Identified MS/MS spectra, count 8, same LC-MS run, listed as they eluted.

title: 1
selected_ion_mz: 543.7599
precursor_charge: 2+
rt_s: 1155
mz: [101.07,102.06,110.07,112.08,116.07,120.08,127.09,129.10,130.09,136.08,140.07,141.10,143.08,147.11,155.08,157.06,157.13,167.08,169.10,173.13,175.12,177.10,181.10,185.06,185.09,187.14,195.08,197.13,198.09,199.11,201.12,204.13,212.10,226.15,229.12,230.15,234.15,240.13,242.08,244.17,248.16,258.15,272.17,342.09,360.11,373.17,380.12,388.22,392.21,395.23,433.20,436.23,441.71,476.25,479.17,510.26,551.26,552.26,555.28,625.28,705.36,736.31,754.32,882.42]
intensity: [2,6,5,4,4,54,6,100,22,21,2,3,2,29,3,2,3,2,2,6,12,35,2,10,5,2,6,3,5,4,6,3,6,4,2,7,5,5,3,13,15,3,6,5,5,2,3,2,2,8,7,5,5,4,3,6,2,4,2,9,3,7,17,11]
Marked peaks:
129.10  y1-H2O
120.08  imm F
177.10  a2
147.11  y1
130.09  y1-NH3
754.32  y6
248.16  y2
882.42  y7
625.28  y5
395.23  y3
433.20  y7-NH3^2
230.15  y2-H2O
736.31  y6-H2O
102.06  imm E
510.26  y4
441.71  y7^2
240.13  int KE-H2O
360.11  int EDD
342.09  int EDD-H2O
479.17  int DDFT
258.15  int KE
373.17  int KED
Proposed peptide: GFKEDDFTK [0.99]

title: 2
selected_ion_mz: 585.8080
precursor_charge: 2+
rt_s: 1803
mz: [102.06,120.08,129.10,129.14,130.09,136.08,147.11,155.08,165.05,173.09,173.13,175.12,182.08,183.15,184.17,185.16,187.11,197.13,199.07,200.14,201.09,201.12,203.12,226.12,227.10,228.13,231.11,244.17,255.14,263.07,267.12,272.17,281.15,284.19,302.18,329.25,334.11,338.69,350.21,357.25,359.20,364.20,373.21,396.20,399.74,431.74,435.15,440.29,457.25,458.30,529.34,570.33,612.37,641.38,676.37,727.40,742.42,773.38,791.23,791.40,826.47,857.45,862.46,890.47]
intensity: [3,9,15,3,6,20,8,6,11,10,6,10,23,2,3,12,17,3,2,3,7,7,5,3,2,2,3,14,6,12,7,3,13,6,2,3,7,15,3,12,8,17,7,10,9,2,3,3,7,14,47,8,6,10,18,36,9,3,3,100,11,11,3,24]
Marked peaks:
857.45  y8
641.38  y6
175.12  y1
173.09  a2
742.42  y7
570.33  y5
201.09  b2
457.25  y4
255.14  y2-NH3
272.17  y2
102.06  a1
Proposed peptide: EALDTAIANPR [0.90]

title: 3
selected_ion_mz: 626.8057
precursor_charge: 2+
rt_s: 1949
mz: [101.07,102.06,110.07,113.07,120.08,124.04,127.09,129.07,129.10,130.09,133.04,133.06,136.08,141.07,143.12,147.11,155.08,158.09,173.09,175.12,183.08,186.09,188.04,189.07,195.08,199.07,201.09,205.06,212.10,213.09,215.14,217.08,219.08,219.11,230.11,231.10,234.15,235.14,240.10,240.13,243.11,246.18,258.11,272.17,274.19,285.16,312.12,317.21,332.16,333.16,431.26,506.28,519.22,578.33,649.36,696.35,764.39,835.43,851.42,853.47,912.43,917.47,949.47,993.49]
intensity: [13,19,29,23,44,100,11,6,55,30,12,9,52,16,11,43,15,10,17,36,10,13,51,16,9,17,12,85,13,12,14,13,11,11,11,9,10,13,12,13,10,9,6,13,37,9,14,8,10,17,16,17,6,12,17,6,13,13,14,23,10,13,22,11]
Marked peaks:
205.06  b2
129.10  y1-H2O
120.08  imm F
147.11  y1
130.09  y1-NH3
949.47  y9
333.16  int AFN
649.36  y6
141.07  b2-CH4SO
431.26  y4
764.39  y7
835.43  y8
240.13  b3-CH4SO
578.33  y5
246.18  y2
285.16  int VNA
317.21  y3
258.11  int ADA
Proposed peptide: GM[Oxidation]VNADAFNAVK [0.99]

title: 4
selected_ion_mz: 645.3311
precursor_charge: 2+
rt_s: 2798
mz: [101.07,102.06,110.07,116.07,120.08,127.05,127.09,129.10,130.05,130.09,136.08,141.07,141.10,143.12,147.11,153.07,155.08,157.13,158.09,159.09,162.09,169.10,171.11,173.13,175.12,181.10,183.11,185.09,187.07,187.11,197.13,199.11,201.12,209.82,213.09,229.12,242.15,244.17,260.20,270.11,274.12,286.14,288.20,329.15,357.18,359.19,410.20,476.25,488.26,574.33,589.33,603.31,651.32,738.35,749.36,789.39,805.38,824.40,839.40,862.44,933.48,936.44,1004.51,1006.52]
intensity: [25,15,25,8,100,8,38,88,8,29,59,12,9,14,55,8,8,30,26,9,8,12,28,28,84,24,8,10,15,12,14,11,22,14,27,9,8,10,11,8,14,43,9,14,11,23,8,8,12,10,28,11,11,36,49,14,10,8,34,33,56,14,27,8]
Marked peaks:
175.12  y1
933.48  y8
749.36  y6
286.14  b3
862.44  y7
589.33  y5
1004.51  y9
158.09  y1-NH3
102.06  imm E
187.07  b2
357.18  b4
242.15  int VAA
410.20  b5-H2O
476.25  y4
Proposed peptide: ADVAALC[Carbamidomethyl]IEATR [0.99]

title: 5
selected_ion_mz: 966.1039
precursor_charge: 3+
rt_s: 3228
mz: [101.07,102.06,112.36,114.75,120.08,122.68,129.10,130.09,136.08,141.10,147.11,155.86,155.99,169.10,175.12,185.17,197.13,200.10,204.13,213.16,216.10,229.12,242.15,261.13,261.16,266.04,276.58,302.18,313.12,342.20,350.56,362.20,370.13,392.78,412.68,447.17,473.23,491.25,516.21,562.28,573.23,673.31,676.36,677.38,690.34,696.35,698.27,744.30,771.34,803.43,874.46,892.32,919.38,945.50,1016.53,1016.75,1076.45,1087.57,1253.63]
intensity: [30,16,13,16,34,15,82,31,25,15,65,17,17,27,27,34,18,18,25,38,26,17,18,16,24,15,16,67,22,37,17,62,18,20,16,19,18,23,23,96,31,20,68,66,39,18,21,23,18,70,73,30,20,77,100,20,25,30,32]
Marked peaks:
1016.53  y10
562.28  y5
129.10  y1-H2O
945.50  y9
874.46  y8
803.43  y7
147.11  y1
362.20  y3
690.34  y6
120.08  imm F
130.09  y1-NH3
101.07  a1
892.32  b7-NH3
1087.57  y11
216.10  int SQ
1076.45  b9-NH3
261.16  y2
491.25  y4
744.30  b6-H2O
516.21  b4-H2O
673.31  y6-NH3
447.17  int NNM[Oxidation]A
370.13  b3-NH3
473.23  y4-H2O
200.10  int QA
242.15  int LQ
102.06  imm E
Proposed peptide: QEEFNNM[Oxidation]ALSQGGSEGNAAAALQAETNK [0.90]

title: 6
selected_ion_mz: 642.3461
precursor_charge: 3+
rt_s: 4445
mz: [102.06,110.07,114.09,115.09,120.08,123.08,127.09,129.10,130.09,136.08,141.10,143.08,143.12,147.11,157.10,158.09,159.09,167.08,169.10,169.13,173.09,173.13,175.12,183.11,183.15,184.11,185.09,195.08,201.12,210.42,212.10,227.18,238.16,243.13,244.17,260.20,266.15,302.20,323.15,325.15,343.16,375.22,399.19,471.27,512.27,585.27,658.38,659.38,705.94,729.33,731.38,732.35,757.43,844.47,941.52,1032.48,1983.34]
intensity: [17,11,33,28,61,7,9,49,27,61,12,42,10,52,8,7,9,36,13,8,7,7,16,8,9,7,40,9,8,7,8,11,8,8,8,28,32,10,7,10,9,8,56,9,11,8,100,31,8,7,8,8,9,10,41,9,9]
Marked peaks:
658.38  y6
399.19  int PSVD
147.11  y1
129.10  y1-H2O
143.08  b2
941.52  y9
260.20  y2
115.09  a2
130.09  y1-NH3
102.06  imm E
512.27  int PSVDL
844.47  y8
757.43  y7
471.27  y9^2
375.22  y3
Proposed peptide: AAAPASSSVELPSVPSVDLK [0.90]

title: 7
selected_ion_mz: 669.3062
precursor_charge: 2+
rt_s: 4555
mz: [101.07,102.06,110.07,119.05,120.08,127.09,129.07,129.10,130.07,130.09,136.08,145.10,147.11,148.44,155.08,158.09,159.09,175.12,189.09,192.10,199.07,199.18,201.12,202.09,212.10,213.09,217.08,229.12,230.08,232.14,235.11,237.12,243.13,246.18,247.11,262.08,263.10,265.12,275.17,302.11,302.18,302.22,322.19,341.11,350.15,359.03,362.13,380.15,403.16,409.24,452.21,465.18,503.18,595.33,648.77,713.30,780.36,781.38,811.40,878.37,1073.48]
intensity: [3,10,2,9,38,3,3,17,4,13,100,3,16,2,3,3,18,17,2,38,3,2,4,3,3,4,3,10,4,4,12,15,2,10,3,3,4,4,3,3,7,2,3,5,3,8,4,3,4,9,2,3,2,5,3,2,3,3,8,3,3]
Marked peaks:
136.08  imm Y
120.08  imm F
159.09  imm W
129.10  y1-H2O
147.11  y1
237.12  a2
130.09  y1-NH3
235.11  int DF-CO
246.18  y2
409.24  y3
811.40  y6
595.33  y4
403.16  int TDW
265.12  b2
263.10  int DF
362.13  b3-H2O
350.15  int WY
1073.48  y8
380.15  b3
247.11  b2-H2O
302.11  int DW
217.08  int TD
465.18  int DWY
199.07  int TD-H2O
189.09  int TD-CO
Proposed peptide: YTDFTDWYVK [0.99]

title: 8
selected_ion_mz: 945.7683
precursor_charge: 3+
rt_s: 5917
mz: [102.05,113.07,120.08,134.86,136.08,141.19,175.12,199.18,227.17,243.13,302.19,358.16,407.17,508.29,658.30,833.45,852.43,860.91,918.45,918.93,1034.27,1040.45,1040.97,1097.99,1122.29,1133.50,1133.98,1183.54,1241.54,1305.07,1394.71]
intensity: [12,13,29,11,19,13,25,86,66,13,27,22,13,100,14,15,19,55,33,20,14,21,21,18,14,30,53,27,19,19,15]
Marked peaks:
508.29  y4
199.18  a2
227.17  b2
860.91  y13^2
918.45  y14^2
1133.50  y18^2
120.08  imm F
175.12  y1
358.16  int LED
1040.45  y16^2
1305.07  y21^2
136.08  imm Y
1097.99  y17^2
833.45  y7
243.13  int LE
102.05  imm E
Proposed peptide: ILEDVADEDDYFEYERPLDFVSR [0.90]

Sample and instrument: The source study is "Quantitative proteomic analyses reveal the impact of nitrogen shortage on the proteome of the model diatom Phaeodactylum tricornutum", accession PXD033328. organism=Phaeodactylum tricornutum. 20 µg protein stacked in NuPAGE gel, in-gel trypsin digestion, tip-based strong cation exchange into 4 fractions, C18 desalting; nanoLC (Reprosil C18, 140 min gradient) on Q Exactive HF, data-dependent MS/MS. The sample: strain: Pt1 CCMP2561; material: cells; time: 7 days. The enzyme used for digestion was trypsin. The spectra come from Q Exactive HF, and fragmentation was by HCD.